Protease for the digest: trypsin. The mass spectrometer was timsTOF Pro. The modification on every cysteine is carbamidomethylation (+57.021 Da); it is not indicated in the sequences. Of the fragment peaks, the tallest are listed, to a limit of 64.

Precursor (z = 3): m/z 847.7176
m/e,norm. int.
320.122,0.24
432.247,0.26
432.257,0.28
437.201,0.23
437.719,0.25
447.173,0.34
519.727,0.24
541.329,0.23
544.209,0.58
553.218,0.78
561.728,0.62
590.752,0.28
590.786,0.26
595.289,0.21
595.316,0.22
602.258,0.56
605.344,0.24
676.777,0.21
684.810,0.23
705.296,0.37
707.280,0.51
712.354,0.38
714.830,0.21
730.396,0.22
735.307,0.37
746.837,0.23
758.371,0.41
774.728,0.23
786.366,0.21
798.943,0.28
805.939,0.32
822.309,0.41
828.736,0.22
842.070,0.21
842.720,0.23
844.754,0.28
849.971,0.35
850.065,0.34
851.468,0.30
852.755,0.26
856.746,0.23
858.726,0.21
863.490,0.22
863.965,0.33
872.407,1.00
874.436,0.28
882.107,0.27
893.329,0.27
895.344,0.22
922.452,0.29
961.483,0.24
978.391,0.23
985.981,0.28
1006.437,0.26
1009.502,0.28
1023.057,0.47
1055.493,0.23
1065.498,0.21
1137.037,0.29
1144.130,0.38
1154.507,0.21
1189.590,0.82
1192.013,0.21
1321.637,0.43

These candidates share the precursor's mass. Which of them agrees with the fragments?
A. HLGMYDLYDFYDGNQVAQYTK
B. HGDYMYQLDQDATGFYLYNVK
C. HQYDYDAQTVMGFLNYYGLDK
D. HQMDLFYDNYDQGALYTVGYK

The answer is C, HQYDYDAQTVMGFLNYYGLDK.

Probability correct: 0.99
Identified fragments:
mz,ion
872.407,y7+
1189.590,y10+
553.218,b9-NH3++
561.728,b9++
544.209,b4+
602.258,b10-H2O++
707.280,b5+
758.371,y6+
822.309,b6+
705.296,b12++
447.173,b7++
893.329,b7+
432.247,y4+
595.316,y5+
595.289,y10++
676.777,b11++